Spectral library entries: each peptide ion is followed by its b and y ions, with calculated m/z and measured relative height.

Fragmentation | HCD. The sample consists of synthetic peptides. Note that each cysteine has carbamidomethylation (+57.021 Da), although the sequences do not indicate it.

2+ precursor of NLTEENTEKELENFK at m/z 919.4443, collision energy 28
	147.11; 14% "y1"
	228.13; 43% "b2"
	294.18; 20% "y2"
	329.18; 15% "b3"
	408.22; 28% "y3"
	458.22; 5% "b4"
	537.27; 17% "y4"
	587.27; 7% "b5"
	626.31; 6% "y10^2"
	650.35; 21% "y5"
	690.84; 16% "y11^2"
	701.31; 4% "b6"
	715.84; 2% "b12^2"
	755.36; 18% "y12^2"
	772.86; 5% "b13^2"
	779.39; 18% "y6"
	802.36; 5% "b7"
	805.88; 100% "y13^2"
	846.39; 6% "b14^2"
	862.42; 20% "y14^2"
	907.49; 25% "y7"
	931.40; 6% "b8"
	1036.53; 17% "y8"
	1059.50; 2% "b9"
	1137.58; 22% "y9"
	1188.54; 11% "b10"
	1251.62; 31% "y10"
	1301.62; 10% "b11"
	1380.66; 30% "y11"
	1430.66; 16% "b12"
	1509.71; 25% "y12"
	1544.71; 7% "b13"
	1610.75; 34% "y13"
	1691.78; 3% "b14"

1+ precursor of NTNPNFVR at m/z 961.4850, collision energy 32
	175.12; 100% "y1"
	216.10; 55% "b2"
	274.19; 13% "y2"
	330.14; 14% "b3"
	421.26; 13% "y3"
	427.19; 10% "b4"
	541.24; 8% "b5"
	632.35; 61% "y5"
	688.30; 26% "b6"
	746.39; 10% "y6"
	787.37; 12% "b7"
	847.44; 6% "y7"

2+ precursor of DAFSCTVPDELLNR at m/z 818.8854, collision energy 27
	175.12; 1% "y1"
	187.07; 4% "b2"
	289.16; 3% "y2"
	334.14; 9% "b3"
	402.25; 3% "y3"
	421.17; 7% "b4"
	428.73; 1% "y7^2"
	515.33; 3% "y4"
	581.20; 2% "b5"
	608.80; 1% "y10^2"
	644.37; 6% "y5"
	652.32; 1% "y11^2"
	682.25; 2% "b6"
	725.85; 1% "y12^2"
	759.40; 2% "y6"
	781.32; 3% "b7"
	856.45; 100% "y7"
	955.52; 13% "y8"
	1056.57; 16% "y9"
	1122.44; 1% "b10"
	1216.60; 9% "y10"
	1303.63; 11% "y11"
	1450.70; 1% "y12"

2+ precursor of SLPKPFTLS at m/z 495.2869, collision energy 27
	106.05; 14% "y1"
	201.12; 37% "b2"
	219.13; 10% "y2"
	386.22; 7% "b7^2"
	395.23; 92% "y7^2"
	564.30; 28% "y5"
	670.39; 2% "b6"
	692.40; 4% "y6"
	771.44; 32% "b7"
	789.45; 100% "y7"
	884.52; 7% "b8"

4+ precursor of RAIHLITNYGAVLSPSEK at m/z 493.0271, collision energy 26
	147.11; 8% "y1"
	296.19; 2% "b5^2"
	330.68; 2% "y6^2"
	341.23; 3% "b3"
	352.73; 4% "b6^2"
	363.19; 2% "y3"
	380.22; 3% "y7^2"
	380.55; 7% "b10^3"
	403.26; 3% "b7^2"
	460.24; 18% "y4"
	460.28; 24% "b8^2"
	478.29; 3% "b4"
	541.81; 22% "b9^2"
	547.27; 52% "y5"
	570.32; 100% "b10^2"
	591.37; 3% "b5"
	605.84; 92% "b11^2"
	655.37; 12% "b12^2"
	660.36; 70% "y6"
	704.46; 7% "b6"
	759.42; 20% "y7"
	830.46; 7% "y8"
	887.48; 3% "y9"
	1210.67; 3% "b11"

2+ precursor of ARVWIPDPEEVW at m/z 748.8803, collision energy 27
	205.10; 41% "y1"
	228.15; 2% "b2"
	304.17; 27% "y2"
	327.21; 2% "b3"
	362.22; 1% "b6^2"
	419.73; 1% "b7^2"
	433.21; 1% "y3"
	468.26; 4% "b8^2"
	513.29; 11% "b4"
	532.78; 10% "b9^2"
	597.30; 30% "b10^2"
	626.38; 100% "b5"
	646.84; 18% "b11^2"
	659.30; 15% "y5"
	723.43; 2% "b6"
	838.46; 62% "b7"
	871.38; 31% "y7"
	935.51; 2% "b8"
	984.47; 2% "y8"
	1064.55; 20% "b9"
	1193.59; 78% "b10"
	1269.61; 1% "y10"
	1292.66; 49% "b11"

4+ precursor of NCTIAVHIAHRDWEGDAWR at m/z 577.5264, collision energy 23
	175.12; 1% "y1"
	275.08; 20% "b2"
	398.69; 3% "b7^2"
	425.22; 2% "b11^3"
	432.24; 2% "y3"
	455.23; 1% "b8^2"
	550.26; 18% "y13^3"
	559.28; 8% "b10^2"
	560.25; 1% "b5"
	583.29; 5% "y14^3"
	606.96; 24% "y15^3"
	644.66; 29% "y16^3"
	664.30; 2% "y10^2"
	678.34; 100% "y17^3"
	699.82; 7% "y11^2"
	731.69; 12% "y18^3"
	756.36; 8% "y12^2"
	824.89; 2% "y13^2"
	909.94; 2% "y15^2"

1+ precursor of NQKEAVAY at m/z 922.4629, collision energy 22
	243.11; 8% "b2"
	371.20; 7% "b3"
	500.25; 16% "b4"
	571.28; 27% "b5"
	670.35; 100% "b6"
	680.36; 11% "y6"
	741.39; 72% "b7"
	808.42; 1% "y7"

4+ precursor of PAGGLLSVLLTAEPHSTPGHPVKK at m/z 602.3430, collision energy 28
	147.11; 5% "y1"
	169.10; 9% "b2"
	275.21; 2% "y2"
	283.14; 4% "b4"
	381.73; 2% "y7^2"
	396.22; 15% "b5"
	471.33; 8% "y4"
	495.93; 6% "y14^3"
	509.31; 18% "b6"
	533.63; 10% "y15^3"
	544.30; 4% "y10^2"
	571.32; 7% "y16^3"
	592.83; 33% "y11^2"
	596.34; 28% "b7"
	657.35; 10% "y12^2"
	671.05; 3% "y19^3"
	692.87; 38% "y13^2"
	695.41; 30% "b8"
	743.39; 100% "y14^2"
	762.46; 7% "y7"
	799.94; 89% "y15^2"
	808.49; 17% "b9"
	856.48; 33% "y16^2"
	906.01; 3% "y17^2"
	921.58; 4% "b10"
	949.53; 6% "y18^2"
	950.54; 6% "y9"
	1184.65; 3% "y11"

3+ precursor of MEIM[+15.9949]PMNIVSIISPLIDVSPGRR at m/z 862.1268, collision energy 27
	261.09; 14% "b2"
	336.20; 3% "y6^2"
	374.17; 15% "b3"
	521.21; 17% "b4"
	655.38; 3% "y12^2"
	671.39; 5% "y6"
	755.44; 7% "y14^2"
	804.98; 14% "y15^2"
	918.54; 12% "y17^2"
	984.06; 3% "y18^2"
	1032.59; 100% "y19^2"
	1106.10; 13% "y20^2"
	1162.65; 6% "y21^2"

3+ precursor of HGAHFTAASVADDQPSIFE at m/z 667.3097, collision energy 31
	148.06; 28% "y1"
	295.13; 100% "y2"
	326.15; 6% "b6^2"
	361.67; 14% "b7^2"
	397.19; 11% "b8^2"
	403.18; 9% "b4"
	408.21; 5% "y3"
	440.71; 31% "b9^2"
	490.24; 8% "b10^2"
	525.76; 24% "b11^2"
	550.25; 9% "b5"
	583.27; 35% "b12^2"
	592.30; 17% "y5"
	640.79; 40% "b13^2"
	651.30; 5% "b6"
	704.82; 63% "b14^2"
	722.34; 10% "b7"
	753.34; 5% "b15^2"
	793.37; 18% "b8"
	796.86; 9% "b16^2"
	880.41; 15% "b9"
	979.47; 15% "b10"
	1050.51; 15% "b11"
	1165.54; 5% "b12"
	1280.57; 13% "b13"
	1408.62; 16% "b14"

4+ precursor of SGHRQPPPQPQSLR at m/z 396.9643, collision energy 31
	175.12; 15% "y1"
	221.78; 1% "b6^3"
	252.15; 1% "y4^2"
	254.13; 3% "b7^3"
	282.12; 2% "b3"
	283.64; 14% "b5^2"
	286.48; 2% "b8^3"
	288.20; 5% "y2"
	300.68; 23% "y5^2"
	332.17; 49% "b6^2"
	375.24; 37% "y3"
	380.70; 100% "b7^2"
	429.22; 19% "b8^2"
	493.25; 10% "b9^2"
	503.29; 17% "y4"
	541.78; 3% "b10^2"
	566.28; 17% "b5"
	600.35; 45% "y5"
	663.33; 6% "b6"
	825.46; 1% "y7"